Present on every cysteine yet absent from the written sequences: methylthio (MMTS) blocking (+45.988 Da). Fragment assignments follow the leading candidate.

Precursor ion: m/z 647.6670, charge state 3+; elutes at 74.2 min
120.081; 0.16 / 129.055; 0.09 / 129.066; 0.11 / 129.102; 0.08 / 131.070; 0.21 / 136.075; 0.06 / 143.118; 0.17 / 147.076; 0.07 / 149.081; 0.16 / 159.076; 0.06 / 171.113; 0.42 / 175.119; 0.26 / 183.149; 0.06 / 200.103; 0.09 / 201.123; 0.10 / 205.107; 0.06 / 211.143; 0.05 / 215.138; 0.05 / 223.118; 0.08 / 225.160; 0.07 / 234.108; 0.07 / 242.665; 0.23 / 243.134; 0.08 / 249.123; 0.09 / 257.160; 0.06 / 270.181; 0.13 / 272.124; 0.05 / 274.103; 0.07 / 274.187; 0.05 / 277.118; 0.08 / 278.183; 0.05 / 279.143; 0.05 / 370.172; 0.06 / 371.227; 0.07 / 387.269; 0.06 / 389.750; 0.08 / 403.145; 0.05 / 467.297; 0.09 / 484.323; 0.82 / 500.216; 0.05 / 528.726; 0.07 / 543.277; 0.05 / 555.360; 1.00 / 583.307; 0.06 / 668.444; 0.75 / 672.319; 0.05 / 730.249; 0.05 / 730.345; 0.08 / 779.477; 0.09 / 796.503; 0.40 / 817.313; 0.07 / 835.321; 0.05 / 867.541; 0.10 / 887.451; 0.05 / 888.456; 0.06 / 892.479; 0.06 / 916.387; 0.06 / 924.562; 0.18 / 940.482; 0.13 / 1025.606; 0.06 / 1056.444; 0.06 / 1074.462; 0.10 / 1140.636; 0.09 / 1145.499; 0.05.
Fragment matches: y1 +R = 175.12; y2 +V = 274.19; y3 +I = 387.27; y4 +P = 484.32; y4++ = 242.67; y5 +A = 555.36; y5++ = 278.18; y6 +I = 668.44; y7 +Q = 796.50; y8 +A = 867.54; y9 +G = 924.56; y10 +T = 1025.61; y11 +D = 1140.64; b2 +VA = 171.11; b3 +V = 270.18; b4 +T = 371.23; b6 +GD = 543.28; b7 +E = 672.32; b9 +ED = 916.39; b11 +TG = 1074.46; b12 +A = 1145.50; y2-NH3 = 257.16; y4-NH3 = 467.30; y7-NH3 = 779.48; b11-H2O = 1056.44; a2 = 143.12; int GA = 129.07; int TG = 159.08; int PI-CO = 183.15; int AQ = 200.10; int VT = 201.12; int PI = 211.14; int TGD = 274.10; int TGDE = 403.15
Rank 1: VAVTGDEEDTGAQIAPIVR (prob. 0.99)
Modified residues: none
Formula: C82H137N23O31
Monoisotopic mass: 1939.9851 Da
Mass error: -3.0 ppm
Explained intensity: 72%
Bond coverage: 16 of 18
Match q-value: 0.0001
Source protein: RanBD1 domain-containing protein (AXG93_3105s1000, A0A176WK04)
Organism: Marchantia polymorpha
Order taken from the database: V1-A2, G5-D6

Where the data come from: Origin (species): Marchantia polymorpha. Peptides were generated by digestion with trypsin. Note that the data were acquired on Orbitrap Exploris 480 with HCD fragmentation.